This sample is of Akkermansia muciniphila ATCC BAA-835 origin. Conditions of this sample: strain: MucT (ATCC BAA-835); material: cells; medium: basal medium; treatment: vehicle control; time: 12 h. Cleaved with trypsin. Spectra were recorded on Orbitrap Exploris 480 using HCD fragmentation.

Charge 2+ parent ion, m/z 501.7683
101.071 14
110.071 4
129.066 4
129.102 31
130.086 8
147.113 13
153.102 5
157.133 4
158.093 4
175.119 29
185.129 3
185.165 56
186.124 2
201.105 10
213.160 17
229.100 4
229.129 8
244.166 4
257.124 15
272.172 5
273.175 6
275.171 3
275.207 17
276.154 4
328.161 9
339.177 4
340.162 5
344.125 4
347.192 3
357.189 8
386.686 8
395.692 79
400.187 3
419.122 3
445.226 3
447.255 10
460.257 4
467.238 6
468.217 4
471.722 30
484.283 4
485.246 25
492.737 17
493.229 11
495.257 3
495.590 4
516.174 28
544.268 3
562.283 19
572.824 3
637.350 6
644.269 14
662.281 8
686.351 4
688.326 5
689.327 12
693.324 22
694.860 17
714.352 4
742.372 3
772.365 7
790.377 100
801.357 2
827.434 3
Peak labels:
* 147.113 = y1 +K
* 275.207 = y2 +K
* 447.255 = y4 +GD
* 562.283 = y5 +D
* 693.324 = y6 +M
* 790.377 = y7 +P
* 395.692 = y7^2
* 445.226 = y8^2 +V
* 213.160 = b2 +IV
* 129.102 = y1-H2O
* 130.086 = y1-NH3
* 544.268 = y5-H2O
* 772.365 = y7-H2O
* 386.686 = y7-H2O^2
* 185.165 = a2
* 201.105 = int(PM-CO)
* 229.100 = int(PM)
* 344.125 = int(PMD)
* 419.122 = int(MDGD)
* 516.174 = int(PMDGD)
* 644.269 = int(PMDGDK)
Best hit: IVPMDGDKK
Posterior probability: 0.99
Error: +0.5 ppm
Explained intensity: 59%
Source protein: GreA/GreB family elongation factor (Amuc_0531, B2UNZ9)
Precursor neutral mass: 1001.522 Da